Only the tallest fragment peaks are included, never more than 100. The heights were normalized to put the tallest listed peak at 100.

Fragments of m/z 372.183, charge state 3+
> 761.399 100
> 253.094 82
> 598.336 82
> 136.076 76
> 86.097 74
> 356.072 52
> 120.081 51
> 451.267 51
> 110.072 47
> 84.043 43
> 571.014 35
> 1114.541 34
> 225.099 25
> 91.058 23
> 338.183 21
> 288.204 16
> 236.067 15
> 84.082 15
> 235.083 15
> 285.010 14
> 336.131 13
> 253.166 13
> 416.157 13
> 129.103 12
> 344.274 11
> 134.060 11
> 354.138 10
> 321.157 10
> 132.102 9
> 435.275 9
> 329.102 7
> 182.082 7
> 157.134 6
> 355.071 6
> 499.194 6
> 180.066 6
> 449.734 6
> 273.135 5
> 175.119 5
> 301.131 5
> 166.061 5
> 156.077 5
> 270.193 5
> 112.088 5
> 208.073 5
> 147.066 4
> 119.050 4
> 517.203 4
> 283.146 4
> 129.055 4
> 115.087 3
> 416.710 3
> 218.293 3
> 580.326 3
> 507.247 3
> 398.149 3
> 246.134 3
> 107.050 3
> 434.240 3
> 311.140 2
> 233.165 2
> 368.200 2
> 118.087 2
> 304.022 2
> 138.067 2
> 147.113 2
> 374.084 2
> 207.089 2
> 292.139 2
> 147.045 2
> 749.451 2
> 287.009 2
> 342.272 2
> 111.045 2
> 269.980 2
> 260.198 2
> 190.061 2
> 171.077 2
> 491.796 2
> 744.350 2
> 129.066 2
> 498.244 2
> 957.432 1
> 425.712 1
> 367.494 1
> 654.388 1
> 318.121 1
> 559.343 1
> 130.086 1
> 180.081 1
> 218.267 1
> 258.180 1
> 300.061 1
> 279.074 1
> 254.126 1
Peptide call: TDHYFLRY, confident, 99%
Modifications: none | Matched intensity: 64% | Bonds covered: 7 of 7 | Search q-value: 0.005 | Protein match: GPI-anchor transamidase component PIGT (PIGT, Q969N2) | Protein's organism: Homo sapiens | Measured neutral mass: 1113.527 Da | Residues whose order the peaks leave open: none
Explained peaks:
86.097 → immonium L/I
110.072 → immonium H
112.088 → immonium R-NH3
120.081 → immonium F
136.076 → immonium Y
182.082 → y1
225.099 → int(DH-CO)
253.094 → int(DH)
270.193 → int(LR)
273.135 → int(HY-CO)
283.146 → int(YF-CO)
301.131 → int(HY)
311.140 → int(YF)
321.157 → y2-NH3
336.131 → b3-H2O
338.183 → y2
354.138 → b3
416.157 → int(DHY)
434.240 → y3-NH3
449.734 → y6²⁺
451.267 → y3
498.244 → y7-H2O²⁺
499.194 → b4-H2O
507.247 → y7²⁺
517.203 → b4
580.326 → y4-H2O
598.336 → y4
761.399 → y5
1114.541 → p

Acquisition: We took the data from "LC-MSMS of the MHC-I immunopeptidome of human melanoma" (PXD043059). The sample was taken from Homo sapiens. Enzyme: none (no digestion step). The mass spectrometer was orbitrap.